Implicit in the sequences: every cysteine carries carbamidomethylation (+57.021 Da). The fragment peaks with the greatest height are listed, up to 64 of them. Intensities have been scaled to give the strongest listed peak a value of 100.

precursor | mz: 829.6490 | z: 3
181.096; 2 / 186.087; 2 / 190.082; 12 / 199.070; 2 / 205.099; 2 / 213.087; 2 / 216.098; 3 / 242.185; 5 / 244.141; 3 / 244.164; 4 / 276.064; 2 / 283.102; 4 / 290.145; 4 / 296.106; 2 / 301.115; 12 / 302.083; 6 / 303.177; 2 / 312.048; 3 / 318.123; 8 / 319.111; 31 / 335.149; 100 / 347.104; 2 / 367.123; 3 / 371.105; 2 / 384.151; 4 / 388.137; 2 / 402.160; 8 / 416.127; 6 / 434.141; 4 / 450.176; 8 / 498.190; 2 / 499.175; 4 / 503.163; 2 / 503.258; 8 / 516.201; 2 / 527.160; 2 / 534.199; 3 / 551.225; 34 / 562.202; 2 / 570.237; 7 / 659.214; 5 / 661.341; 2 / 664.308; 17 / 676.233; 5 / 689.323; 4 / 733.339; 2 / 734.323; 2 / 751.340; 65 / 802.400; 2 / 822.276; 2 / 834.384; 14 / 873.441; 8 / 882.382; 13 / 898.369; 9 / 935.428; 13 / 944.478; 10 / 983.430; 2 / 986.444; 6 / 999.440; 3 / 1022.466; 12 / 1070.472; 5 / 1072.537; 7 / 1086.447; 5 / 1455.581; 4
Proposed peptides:
* HNDM(ox)HYECM(ox)TPCQVTSDSDK, probability 60%
Measured neutral mass: 2485.925 Da
Fragment matches:
450.176 → b4-CH4SO
534.199 → y5-NH3
551.225 → y5
676.233 → b10^2
733.339 → y7-H2O
734.323 → y7-NH3
751.340 → y7

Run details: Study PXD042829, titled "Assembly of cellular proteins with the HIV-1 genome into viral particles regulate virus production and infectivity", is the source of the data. The sample material stems from Homo sapiens. Proteins were subjected to digestion with trypsin. MS used: Q Exactive. These are deconvoluted peaks, so an ion of higher charge, the precursor included, can appear at its 1+ m/z.